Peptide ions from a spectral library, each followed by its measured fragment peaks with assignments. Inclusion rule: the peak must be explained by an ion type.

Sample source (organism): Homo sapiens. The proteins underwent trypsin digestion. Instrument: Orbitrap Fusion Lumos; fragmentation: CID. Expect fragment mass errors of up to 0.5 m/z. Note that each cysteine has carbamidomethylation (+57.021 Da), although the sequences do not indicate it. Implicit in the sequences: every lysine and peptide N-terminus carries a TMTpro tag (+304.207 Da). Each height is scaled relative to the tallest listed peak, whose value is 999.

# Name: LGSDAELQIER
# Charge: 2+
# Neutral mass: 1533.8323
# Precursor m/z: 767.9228
# ProductMz;abundance;Ion
390.34;108;a1
418.33;383;b1
658.35;410;y5
677.42;810;b4
731.36;64;b5-NH3
758.94;579;prec-H2O 2+
858.45;999;y7
859.50;88;y7 M+1
877.45;484;b6
990.56;122;b7
1060.39;75;y9
1117.53;690;y10
1231.82;103;b9
1360.71;277;b10
$$$$
P(correct): 99%